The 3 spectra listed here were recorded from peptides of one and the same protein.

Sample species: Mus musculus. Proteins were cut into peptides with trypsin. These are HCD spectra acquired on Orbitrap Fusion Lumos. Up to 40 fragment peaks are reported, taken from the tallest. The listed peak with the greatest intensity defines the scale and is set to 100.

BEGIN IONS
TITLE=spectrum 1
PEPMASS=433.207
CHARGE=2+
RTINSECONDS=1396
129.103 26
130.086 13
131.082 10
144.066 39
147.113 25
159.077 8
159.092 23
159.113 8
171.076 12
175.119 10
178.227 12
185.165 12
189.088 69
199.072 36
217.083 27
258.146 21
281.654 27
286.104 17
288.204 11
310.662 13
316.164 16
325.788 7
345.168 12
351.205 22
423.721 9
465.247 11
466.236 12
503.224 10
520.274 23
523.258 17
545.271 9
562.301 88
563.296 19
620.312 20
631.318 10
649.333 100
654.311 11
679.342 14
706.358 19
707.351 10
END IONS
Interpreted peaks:
129.103	y1-H2O
130.086	y1-NH3
147.113	y1
189.088	a2
199.072	b2-H2O
217.083	b2
281.654	y5^2+
286.104	b3-H2O
316.164	y6-H2O^2+
351.205	y3
465.247	y4
545.271	y5-NH3
562.301	y5
631.318	y6-H2O
649.333	y6
ID: DTSPNGFK, 99%

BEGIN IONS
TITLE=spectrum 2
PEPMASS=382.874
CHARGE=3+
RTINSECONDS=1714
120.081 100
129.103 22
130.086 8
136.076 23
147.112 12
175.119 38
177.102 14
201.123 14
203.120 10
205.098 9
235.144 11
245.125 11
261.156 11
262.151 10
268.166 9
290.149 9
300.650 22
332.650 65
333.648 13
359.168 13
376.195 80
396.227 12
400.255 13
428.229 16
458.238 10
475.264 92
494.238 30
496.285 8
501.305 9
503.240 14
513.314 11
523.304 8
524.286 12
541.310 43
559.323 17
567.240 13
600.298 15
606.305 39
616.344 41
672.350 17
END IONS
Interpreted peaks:
175.119	y1
177.102	b4-H2O^2+
245.125	y2-NH3
262.151	y2
359.168	y3-NH3
376.195	y3
428.229	b5
458.238	y4-NH3
475.264	y4
513.314	a6
523.304	b6-H2O
524.286	b6-NH3
541.310	b6
606.305	y5
672.350	b7
ID: KNGAGLMVNSR, 99%

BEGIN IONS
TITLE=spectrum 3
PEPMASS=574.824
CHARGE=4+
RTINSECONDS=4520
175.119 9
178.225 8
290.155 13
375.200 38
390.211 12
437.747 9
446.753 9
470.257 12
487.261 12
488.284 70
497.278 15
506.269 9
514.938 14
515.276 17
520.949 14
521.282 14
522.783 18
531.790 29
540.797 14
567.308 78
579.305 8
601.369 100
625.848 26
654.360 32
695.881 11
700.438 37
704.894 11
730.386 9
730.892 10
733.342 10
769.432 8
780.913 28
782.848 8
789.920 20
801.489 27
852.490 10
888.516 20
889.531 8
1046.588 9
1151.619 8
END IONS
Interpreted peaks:
175.119	y1
290.155	b5^2+
375.200	y3
390.211	b7^2+
437.747	b8-H2O^2+
446.753	b8^2+
470.257	b14^3+
488.284	y4
497.278	b9^2+
531.790	b10-H2O^2+
540.797	b10^2+
567.308	b11-H2O^2+
579.305	b5
601.369	y5
625.848	b12^2+
654.360	b13^2+
695.881	b14-H2O^2+
700.438	y6
789.920	b16-H2O^2+
801.489	y7
888.516	y8
1046.588	y10
1151.619	b11
ID: RGDLHVTLTSAVGTSTVLLAER, 99%

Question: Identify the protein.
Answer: Neuroendocrine convertase 1 (Pcsk1, P63239).

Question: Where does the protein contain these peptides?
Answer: KNGAGLMVNSR (428-438), RGDLHVTLTSAVGTSTVLLAER (518-539), DTSPNGFK (542-549).

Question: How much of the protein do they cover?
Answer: Coverage by residue: 41 of 753 (5%).